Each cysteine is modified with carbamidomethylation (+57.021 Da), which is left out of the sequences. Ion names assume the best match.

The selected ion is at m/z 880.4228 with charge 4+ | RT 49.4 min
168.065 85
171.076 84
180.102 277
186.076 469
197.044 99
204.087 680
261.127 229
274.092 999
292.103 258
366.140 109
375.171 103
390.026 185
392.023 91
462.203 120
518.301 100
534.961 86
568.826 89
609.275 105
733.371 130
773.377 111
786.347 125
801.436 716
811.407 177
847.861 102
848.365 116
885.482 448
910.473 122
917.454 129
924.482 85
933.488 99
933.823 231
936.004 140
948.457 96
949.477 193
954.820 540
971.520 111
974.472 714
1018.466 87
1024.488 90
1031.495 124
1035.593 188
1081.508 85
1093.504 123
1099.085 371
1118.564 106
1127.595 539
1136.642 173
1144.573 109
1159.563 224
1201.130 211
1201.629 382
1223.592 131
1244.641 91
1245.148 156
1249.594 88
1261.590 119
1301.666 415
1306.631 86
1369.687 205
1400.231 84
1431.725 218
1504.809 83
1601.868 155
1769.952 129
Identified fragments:
HexNAc-2H2O oxonium 168.065
HexNAc-H2O oxonium 186.076
HexNAc oxonium 204.087
b2 261.127
NeuAc-H2O oxonium 274.092
NeuAc oxonium 292.103
HexHexNAc oxonium 366.140
b3 375.171
b4 462.203
y9²⁺ 518.301
y10²⁺ 568.826
b5 609.275
y15²⁺ 801.436
y17²⁺ 885.482
y18²⁺ 936.004
Y0³⁺ 954.820
y19²⁺ 971.520
y9 1035.593
b11 1093.504
y22²⁺ 1099.085
y23²⁺ 1127.595
y10 1136.642
y24²⁺ 1201.130
y24²⁺ 13C 1201.629
y25²⁺ 1244.641
y25²⁺ 13C 1245.148
b13 1261.590
y26²⁺ 1301.666
Y0²⁺ 1431.725
y14 1504.809
y15 1601.868
y17 1769.952
First choice: IM(+15.99)NSFGPSAATPAPPGVDTPPPSRPEKK with O-linked sugar of composition HexNAc1Hex1NeuAc1 (+656.228 Da); the site is not settled - 0.90
Neutral mass: 3517.662 Da

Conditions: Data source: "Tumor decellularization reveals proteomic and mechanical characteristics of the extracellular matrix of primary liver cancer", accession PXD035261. The sample comes from Homo sapiens. The enzyme used for digestion was trypsin. The measurements used Orbitrap Fusion Lumos as the mass spectrometer and HCD for fragmentation.